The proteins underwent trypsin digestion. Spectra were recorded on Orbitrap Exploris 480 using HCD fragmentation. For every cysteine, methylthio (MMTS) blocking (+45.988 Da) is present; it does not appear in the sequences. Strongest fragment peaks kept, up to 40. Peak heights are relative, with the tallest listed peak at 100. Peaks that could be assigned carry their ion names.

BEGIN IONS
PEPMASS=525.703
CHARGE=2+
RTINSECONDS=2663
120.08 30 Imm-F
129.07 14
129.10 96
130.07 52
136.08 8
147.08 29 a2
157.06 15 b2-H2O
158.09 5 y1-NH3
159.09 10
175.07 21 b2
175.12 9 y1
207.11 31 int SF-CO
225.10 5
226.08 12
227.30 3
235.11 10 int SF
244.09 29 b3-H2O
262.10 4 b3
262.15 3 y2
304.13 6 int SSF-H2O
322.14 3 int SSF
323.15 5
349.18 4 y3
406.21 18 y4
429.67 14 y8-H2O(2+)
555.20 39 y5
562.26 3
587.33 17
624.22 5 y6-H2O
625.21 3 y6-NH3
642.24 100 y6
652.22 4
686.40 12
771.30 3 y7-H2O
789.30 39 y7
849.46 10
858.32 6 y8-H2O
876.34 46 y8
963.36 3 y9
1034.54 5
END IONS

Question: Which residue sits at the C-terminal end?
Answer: Arginine (R).

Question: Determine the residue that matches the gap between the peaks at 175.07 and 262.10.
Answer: The residue matching the gap of 87.03 is serine (S), residue mass 87.03.

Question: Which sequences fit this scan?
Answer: SSSFSCGSSR
Match probability: 0.99
Runners-up: nothing close

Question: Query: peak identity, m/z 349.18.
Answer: mz=349.18; ion=y3; description=the last 3 residues (SSR), charge 1+

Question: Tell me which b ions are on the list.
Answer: b2 and b3.

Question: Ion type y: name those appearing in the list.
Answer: y1, y2, y3, y4, y5, y6, y7, y8 and y9.

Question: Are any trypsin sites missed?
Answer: The peptide contains none.